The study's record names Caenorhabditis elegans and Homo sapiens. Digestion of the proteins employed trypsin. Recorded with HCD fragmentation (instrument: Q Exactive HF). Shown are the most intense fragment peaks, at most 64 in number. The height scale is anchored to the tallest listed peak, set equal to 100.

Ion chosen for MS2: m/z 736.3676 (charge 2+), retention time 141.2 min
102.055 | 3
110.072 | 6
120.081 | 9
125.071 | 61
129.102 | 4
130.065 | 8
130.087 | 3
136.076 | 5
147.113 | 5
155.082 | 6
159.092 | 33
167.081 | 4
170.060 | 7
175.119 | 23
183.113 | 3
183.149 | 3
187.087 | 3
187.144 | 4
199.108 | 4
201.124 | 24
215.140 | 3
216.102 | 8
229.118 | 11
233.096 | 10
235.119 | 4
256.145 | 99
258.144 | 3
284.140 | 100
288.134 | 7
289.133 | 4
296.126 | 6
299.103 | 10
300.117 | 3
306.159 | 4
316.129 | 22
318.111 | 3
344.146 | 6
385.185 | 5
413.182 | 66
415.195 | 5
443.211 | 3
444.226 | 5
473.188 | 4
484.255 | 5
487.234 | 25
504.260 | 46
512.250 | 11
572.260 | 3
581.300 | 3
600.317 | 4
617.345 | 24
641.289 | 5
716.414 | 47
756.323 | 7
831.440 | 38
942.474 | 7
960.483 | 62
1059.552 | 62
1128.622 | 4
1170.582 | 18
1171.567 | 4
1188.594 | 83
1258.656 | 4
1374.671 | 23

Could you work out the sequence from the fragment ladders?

A precursor at m/z 736.3676 with charge 2+ means a neutral mass of 1470.721 Da.

The y ladder begins at 19.018 (water plus a proton) and is read from the C-terminus:
y1 175.119: +156.101 = R
y2 306.159: +131.040 = M
y4 504.260: +198.101 = tentatively P + T, order unknown
y5 617.345: +113.085 = L/I
y6 716.414: +99.069 = V
y7 831.440: +115.026 = D
y8 960.483: +129.043 = E
y9 1059.552: +99.069 = V
y10 1188.594: +129.042 = E
y11 1374.671: +186.077 = W
From the last y ion to the whole peptide (MH+): 97.06 = P

b series read N-terminus first; origin at a proton (1.007):
b2 284.140: +283.133 = tentatively P + W, order unknown
b3 413.182: +129.042 = E
b4 512.250: +99.068 = V
b5 641.289: +129.039 = E
b6 756.323: +115.034 = D

The steps fix PWEVEDVL{198.101}MR, where a mass stands for residues that they leave open. Each L may be isoleucine.

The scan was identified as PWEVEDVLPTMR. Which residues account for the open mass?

198.101: PT, 198.100 by calculation
Its calculated mass is 1470.718 Da, and the precursor gives 1470.721.

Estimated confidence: 0.99
What each peak is:
175.119,y1
306.159,y2
504.260,y4
617.345,y5
716.414,y6
831.440,y7
960.483,y8
1059.552,y9
1188.594,y10
1374.671,y11
284.140,b2
413.182,b3
512.250,b4
641.289,b5
756.323,b6
289.133,y2-17
487.234,y4-17
600.317,y5-17
942.474,y8-18
1170.582,y10-18
1171.567,y10-17
256.145,a2
385.185,a3
484.255,a4
199.108,int PT
201.124,int EV-28
229.118,int EV
233.096,int TM
288.134,int WE-28
316.129,int WE
344.146,int VED
415.195,int WEV
443.211,int VEDV
473.188,int EVED
102.055,Imm-E
159.092,Imm-W